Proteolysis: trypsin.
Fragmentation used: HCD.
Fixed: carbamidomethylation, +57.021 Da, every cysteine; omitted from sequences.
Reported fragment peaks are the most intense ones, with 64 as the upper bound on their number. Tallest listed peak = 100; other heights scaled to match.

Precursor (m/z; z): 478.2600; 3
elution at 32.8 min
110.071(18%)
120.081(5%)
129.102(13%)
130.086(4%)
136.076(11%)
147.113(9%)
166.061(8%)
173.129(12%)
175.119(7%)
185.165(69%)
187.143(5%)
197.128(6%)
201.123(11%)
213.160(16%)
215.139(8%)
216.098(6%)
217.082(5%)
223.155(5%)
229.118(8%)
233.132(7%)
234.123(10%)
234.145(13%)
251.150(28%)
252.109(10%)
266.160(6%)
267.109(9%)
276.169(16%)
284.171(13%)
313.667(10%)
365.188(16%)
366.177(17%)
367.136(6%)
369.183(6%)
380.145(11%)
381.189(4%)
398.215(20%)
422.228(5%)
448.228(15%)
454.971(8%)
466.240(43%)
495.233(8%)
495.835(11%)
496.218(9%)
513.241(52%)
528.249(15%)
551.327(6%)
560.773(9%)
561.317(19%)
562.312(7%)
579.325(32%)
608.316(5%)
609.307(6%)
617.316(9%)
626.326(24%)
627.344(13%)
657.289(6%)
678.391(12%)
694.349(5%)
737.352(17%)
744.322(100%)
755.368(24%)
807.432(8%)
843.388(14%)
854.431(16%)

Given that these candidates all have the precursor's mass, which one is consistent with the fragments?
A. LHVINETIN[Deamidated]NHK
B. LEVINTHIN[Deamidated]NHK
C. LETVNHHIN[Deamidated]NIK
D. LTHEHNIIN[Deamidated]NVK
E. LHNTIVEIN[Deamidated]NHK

Selected: E, LHNTIVEIN[Deamidated]NHK.

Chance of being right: 0.85
Assignments:
m/z 110.071: imm(H)
m/z 129.102: y1-H2O
m/z 130.086: y1-NH3
m/z 147.113: y1
m/z 185.165: int(IV-CO)
m/z 187.143: int(TI-CO)
m/z 197.128: int(TI-H2O)
m/z 201.123: int(VE-CO)
m/z 213.160: int(IV)
m/z 215.139: int(TI)
m/z 216.098: int(NT)
m/z 223.155: a2
m/z 229.118: int(VE)
m/z 251.150: b2
m/z 252.109: int(HN)
m/z 266.160: y2-H2O
m/z 284.171: y2
m/z 313.667: y5++
m/z 367.136: int(N[Deamidated]NH)
m/z 369.183: y6-H2O++
m/z 381.189: y3-NH3
m/z 398.215: y3
m/z 448.228: b4-H2O
m/z 466.240: b4
m/z 495.233: y4-H2O
m/z 496.218: y4-NH3
m/z 513.241: y4
m/z 551.327: a5
m/z 561.317: b5-H2O
m/z 579.325: b5
m/z 626.326: y5
m/z 678.391: b6
m/z 737.352: y6-H2O
m/z 755.368: y6
m/z 807.432: b7
m/z 854.431: y7